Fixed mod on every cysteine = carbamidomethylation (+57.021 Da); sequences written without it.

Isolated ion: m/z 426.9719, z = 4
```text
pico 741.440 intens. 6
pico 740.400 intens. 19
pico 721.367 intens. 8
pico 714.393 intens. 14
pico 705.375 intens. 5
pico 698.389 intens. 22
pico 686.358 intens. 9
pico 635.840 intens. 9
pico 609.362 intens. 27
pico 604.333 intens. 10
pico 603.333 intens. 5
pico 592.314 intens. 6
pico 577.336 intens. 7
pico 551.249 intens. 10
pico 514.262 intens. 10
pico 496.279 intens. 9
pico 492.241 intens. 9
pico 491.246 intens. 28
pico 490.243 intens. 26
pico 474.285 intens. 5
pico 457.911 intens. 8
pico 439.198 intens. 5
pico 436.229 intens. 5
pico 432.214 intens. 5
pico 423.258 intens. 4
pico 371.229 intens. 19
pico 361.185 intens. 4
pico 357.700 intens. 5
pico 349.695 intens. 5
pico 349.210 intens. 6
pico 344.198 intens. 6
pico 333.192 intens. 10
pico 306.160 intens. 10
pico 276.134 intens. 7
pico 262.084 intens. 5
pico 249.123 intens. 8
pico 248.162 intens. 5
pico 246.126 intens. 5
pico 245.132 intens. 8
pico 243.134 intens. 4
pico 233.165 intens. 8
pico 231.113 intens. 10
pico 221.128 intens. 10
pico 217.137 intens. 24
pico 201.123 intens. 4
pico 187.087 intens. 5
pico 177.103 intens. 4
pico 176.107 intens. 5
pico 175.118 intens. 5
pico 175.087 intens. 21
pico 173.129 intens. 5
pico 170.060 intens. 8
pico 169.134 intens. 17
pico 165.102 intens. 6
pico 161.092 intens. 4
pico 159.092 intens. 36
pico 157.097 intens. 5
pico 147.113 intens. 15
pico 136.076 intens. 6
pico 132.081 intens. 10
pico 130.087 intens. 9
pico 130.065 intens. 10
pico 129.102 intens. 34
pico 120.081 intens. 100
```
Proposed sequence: FWTSGHFKPANVWK
Estimated probability: 90%
Modified residues: none
Cleavages seen: 5 of 13
Protein: C-type lectin domain-containing protein (PSYICH_LOCUS13351, A0A9P0D7W0)
Protein positions: 223-236
Species: Psylliodes chrysocephalus
Measured neutral mass: 1703.858 Da
Order not fixed by the main ion series: F1-W2, S4-K8, P9-V12
Assignments:
```text
pico 741.440 intens. 6 [?]
pico 740.400 intens. 19 [?]
pico 721.367 intens. 8 [?]
pico 714.393 intens. 14 [y6]
pico 705.375 intens. 5 [?]
pico 698.389 intens. 22 [?]
pico 686.358 intens. 9 [y12^2]
pico 635.840 intens. 9 [y11^2]
pico 609.362 intens. 27 [?]
pico 604.333 intens. 10 [?]
pico 603.333 intens. 5 [?]
pico 592.314 intens. 6 [?]
pico 577.336 intens. 7 [?]
pico 551.249 intens. 10 [?]
pico 514.262 intens. 10 [?]
pico 496.279 intens. 9 [?]
pico 492.241 intens. 9 [?]
pico 491.246 intens. 28 [?]
pico 490.243 intens. 26 [?]
pico 474.285 intens. 5 [?]
pico 457.911 intens. 8 [y12^3]
pico 439.198 intens. 5 [?]
pico 436.229 intens. 5 [?]
pico 432.214 intens. 5 [?]
pico 423.258 intens. 4 [?]
pico 371.229 intens. 19 [?]
pico 361.185 intens. 4 [?]
pico 357.700 intens. 5 [y6^2]
pico 349.695 intens. 5 [?]
pico 349.210 intens. 6 [?]
pico 344.198 intens. 6 [?]
pico 333.192 intens. 10 [y2]
pico 306.160 intens. 10 [a2]
pico 276.134 intens. 7 [?]
pico 262.084 intens. 5 [?]
pico 249.123 intens. 8 [?]
pico 248.162 intens. 5 [?]
pico 246.126 intens. 5 [?]
pico 245.132 intens. 8 [?]
pico 243.134 intens. 4 [?]
pico 233.165 intens. 8 [?]
pico 231.113 intens. 10 [?]
pico 221.128 intens. 10 [?]
pico 217.137 intens. 24 [?]
pico 201.123 intens. 4 [?]
pico 187.087 intens. 5 [?]
pico 177.103 intens. 4 [?]
pico 176.107 intens. 5 [?]
pico 175.118 intens. 5 [?]
pico 175.087 intens. 21 [?]
pico 173.129 intens. 5 [?]
pico 170.060 intens. 8 [?]
pico 169.134 intens. 17 [?]
pico 165.102 intens. 6 [?]
pico 161.092 intens. 4 [?]
pico 159.092 intens. 36 [immonium W]
pico 157.097 intens. 5 [?]
pico 147.113 intens. 15 [y1]
pico 136.076 intens. 6 [?]
pico 132.081 intens. 10 [?]
pico 130.087 intens. 9 [y1-17]
pico 130.065 intens. 10 [?]
pico 129.102 intens. 34 [y1-18]
pico 120.081 intens. 100 [immonium F]
```

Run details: The sample analysed here came from Psylliodes chrysocephalus. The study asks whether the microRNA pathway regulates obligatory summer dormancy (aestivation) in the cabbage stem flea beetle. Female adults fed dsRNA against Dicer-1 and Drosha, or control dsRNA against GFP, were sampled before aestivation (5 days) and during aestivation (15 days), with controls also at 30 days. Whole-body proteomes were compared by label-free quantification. Protein cleavage by trypsin. Instrument used: Q Exactive. Fragmentation used: HCD.